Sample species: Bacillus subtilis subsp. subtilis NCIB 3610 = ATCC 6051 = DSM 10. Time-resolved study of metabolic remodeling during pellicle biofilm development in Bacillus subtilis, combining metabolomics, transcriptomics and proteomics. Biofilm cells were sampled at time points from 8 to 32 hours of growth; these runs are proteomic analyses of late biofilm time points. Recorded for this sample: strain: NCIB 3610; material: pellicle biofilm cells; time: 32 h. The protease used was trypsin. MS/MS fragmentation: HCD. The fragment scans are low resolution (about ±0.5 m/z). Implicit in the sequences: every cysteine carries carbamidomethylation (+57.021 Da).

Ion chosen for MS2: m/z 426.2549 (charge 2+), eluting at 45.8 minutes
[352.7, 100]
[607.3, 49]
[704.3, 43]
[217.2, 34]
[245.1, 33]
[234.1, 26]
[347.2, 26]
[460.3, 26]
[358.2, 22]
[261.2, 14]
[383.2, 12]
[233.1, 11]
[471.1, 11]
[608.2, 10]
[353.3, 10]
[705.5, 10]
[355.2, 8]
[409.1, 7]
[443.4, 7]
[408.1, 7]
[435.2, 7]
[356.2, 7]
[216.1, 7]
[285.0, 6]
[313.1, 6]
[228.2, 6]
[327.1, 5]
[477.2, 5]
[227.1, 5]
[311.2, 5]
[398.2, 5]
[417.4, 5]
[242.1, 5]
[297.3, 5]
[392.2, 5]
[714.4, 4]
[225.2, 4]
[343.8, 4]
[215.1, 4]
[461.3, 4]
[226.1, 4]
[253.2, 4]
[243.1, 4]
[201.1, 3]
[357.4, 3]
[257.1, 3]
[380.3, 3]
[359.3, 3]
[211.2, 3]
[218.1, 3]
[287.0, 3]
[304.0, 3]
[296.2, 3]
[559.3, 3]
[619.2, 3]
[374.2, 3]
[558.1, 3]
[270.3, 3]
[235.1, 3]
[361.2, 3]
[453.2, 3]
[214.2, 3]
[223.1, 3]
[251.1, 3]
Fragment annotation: y2 234.1; y3 347.2; y4 460.3; y5 607.3; y6 704.3; y6 2+ 352.7; b2 245.1; b3 392.2; y2-H2O 216.1; b2-H2O 227.1; b3-H2O 374.2; a2 217.2; y4 13C 461.3; y5 13C 608.2
Assignment: FPFIISK
Confidence in the match: 99%
Competing matches: n/a
Modified residues: none
Calculated monoisotopic mass: 850.4953 Da
Intensity explained: 57%
Precursor neutral mass: 850.495 Da
Order not shown by the fragments: S6-K7